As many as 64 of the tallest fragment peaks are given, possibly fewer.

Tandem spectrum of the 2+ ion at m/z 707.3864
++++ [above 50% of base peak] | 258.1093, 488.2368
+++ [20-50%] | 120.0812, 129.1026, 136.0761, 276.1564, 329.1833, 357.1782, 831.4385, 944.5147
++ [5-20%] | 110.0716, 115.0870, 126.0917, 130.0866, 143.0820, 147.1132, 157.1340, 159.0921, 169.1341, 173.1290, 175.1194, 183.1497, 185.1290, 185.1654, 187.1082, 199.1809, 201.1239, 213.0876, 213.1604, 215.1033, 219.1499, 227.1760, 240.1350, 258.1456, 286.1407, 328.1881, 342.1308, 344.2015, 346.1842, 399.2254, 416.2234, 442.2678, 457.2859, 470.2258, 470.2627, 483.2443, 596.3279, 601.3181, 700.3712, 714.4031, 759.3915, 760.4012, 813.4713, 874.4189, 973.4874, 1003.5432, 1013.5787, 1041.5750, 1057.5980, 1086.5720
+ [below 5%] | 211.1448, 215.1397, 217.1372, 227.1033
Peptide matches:
* AADVIMVLIPDEK [secure]
Chemical formula: C63H108N14O20S
Monoisotopic mass: 1412.7585 Da
Error: -0.2 ppm
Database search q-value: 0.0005
Measured neutral mass: 1412.758 Da
Stretches of unproven order: P10-D11
Interpreted peaks: [(488.2368, "y4"), (258.1093, "b3"), (357.1782, "b4"), (329.1833, "a4"), (129.1026, "y1-H2O"), (944.5147, "y8"), (276.1564, "y2"), (601.3181, "y5"), (187.1082, "internal DV-CO"), (344.2015, "internal VIM"), (185.1654, "internal VI-CO"), (714.4031, "y6"), (813.4713, "y7"), (258.1456, "y2-H2O"), (199.1809, "internal LI-CO"), (342.1308, "internal PDE"), (470.2627, "b5"), (147.1132, "y1"), (143.0820, "b2"), (115.0870, "a2"), (1057.5980, "y9"), (213.1604, "internal VI"), (457.2859, "internal IMVL"), (183.1497, "internal IP-CO"), (328.1881, "internal DVI"), (442.2678, "a5"), (286.1407, "internal ADV"), (227.1760, "internal LI"), (215.1033, "internal DV"), (213.0876, "internal PD"), (700.3712, "b7"), (470.2258, "y4-H2O"), (130.0866, "y1-NH3"), (399.2254, "internal ADVI"), (211.1448, "internal IP")]

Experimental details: Recorded for this sample: organism: mouse cecal microbiota; treatment: 100% U-13C glucose labelling; medium: deoxygenated M9 medium with 0.3 g/L sodium thioglycolate; setting: anaerobic incubation. Peptides were produced with trypsin as the protease. The instrument was Orbitrap Fusion Lumos, and the fragmentation method was HCD.